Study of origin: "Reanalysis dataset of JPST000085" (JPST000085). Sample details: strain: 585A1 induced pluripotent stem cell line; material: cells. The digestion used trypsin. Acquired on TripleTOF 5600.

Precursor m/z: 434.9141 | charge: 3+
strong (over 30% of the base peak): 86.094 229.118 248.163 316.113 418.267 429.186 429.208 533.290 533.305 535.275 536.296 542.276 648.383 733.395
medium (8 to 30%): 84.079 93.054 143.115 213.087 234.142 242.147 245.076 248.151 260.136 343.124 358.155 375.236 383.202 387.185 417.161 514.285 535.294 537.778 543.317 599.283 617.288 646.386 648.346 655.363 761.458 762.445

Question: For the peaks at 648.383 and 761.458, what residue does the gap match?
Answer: The step is 113.075; leucine or isoleucine (L/I) has residue mass 113.084 and matches it.

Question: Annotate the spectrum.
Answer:
248.16	y2
535.29	y4
648.38	y5
761.46	y6
229.12	b2
358.16	b3
542.28	b5
655.36	b6
514.29	a5
316.11	internal-DEA
86.09	imm. L/I

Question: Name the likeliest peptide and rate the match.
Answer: IDEAILITWTK
Estimated confidence: almost certain

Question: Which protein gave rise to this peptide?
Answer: Hexokinase-1 (HK1, P19367), residues 163 to 173.